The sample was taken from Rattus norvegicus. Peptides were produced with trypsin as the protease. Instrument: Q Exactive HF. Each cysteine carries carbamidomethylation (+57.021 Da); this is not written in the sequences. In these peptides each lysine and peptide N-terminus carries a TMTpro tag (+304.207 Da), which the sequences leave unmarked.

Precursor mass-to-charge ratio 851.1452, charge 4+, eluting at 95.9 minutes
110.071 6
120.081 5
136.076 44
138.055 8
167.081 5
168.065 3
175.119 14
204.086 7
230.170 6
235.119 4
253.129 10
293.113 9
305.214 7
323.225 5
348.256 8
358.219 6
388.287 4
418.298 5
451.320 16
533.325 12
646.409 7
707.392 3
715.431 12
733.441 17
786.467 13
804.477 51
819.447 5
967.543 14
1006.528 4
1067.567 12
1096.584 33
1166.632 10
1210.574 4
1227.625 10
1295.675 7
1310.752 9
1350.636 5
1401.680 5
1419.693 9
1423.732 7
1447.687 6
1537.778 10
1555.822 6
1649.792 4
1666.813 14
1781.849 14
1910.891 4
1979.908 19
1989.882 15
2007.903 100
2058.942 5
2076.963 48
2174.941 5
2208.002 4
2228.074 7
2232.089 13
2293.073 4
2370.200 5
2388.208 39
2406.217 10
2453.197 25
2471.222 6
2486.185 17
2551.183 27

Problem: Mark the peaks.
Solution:
136.076,imm. Y
175.119,y1
293.113,YE internal
305.214,whole tag
418.298,b1
533.325,b2
646.409,b3
715.431,b4-H2O
733.441,b4
786.467,b5-H2O
804.477,b5
967.543,b6
1067.567,y6
1096.584,b7
1166.632,y7
1227.625,b8
1295.675,y8
1423.732,y9
1537.778,y10
1649.792,y11-NH3
1666.813,y11
1781.849,y12
1910.891,y13
1979.908,y14-H3PO4
2076.963,y15-H3PO4
2174.941,y15
2208.002,y16-H3PO4

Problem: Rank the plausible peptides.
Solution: LDLSAYEMPS[+79.9663]EDENQEVSEEKDR
Confidence in the match: 0.99